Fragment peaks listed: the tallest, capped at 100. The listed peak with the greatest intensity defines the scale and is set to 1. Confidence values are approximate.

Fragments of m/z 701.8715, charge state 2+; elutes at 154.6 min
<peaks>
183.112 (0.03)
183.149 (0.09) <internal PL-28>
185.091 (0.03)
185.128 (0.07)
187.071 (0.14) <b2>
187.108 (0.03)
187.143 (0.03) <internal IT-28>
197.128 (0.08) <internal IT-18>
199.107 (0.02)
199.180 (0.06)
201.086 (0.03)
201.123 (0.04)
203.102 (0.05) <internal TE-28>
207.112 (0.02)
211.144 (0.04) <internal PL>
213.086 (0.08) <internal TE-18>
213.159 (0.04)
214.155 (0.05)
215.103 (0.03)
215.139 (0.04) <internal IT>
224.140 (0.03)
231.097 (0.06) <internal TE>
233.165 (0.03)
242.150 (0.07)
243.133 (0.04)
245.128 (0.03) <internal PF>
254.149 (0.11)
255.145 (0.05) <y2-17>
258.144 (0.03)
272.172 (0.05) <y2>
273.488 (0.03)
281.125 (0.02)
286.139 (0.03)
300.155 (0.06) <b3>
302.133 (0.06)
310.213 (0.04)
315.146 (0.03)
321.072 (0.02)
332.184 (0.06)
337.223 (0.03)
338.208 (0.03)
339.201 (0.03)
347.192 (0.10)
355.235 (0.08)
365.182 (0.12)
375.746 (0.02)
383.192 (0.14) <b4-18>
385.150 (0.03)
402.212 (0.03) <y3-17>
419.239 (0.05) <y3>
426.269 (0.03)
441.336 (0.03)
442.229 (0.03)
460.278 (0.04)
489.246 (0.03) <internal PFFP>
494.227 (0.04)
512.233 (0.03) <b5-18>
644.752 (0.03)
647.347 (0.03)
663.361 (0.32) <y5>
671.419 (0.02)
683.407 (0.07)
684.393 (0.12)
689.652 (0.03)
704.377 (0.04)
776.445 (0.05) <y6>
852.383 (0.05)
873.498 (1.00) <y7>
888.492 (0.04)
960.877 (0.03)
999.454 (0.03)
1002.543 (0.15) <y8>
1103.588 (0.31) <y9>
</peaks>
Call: EGITEPLPFFPR (prob. 99%)
Modified residues: none; Molecular formula: C67H99N15O18; Calculated mass: 1401.7293 Da; Mass error: -0.6 ppm; Intensity explained: 58%; Backbone bonds with an ion: 8 of 11; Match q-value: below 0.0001; From protein: RecBCD enzyme subunit RecC (recC, Q8KDI2); Species: Chlorobaculum tepidum; Precursor neutral mass: 1401.728 Da

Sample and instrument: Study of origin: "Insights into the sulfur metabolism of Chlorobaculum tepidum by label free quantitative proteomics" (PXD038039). The analysed material came from Chlorobaculum tepidum TLS. Conditions of this sample: material: whole cell lysate; time: 40 hours post incubation. Digestion was done with trypsin. Fragmentation was done with HCD.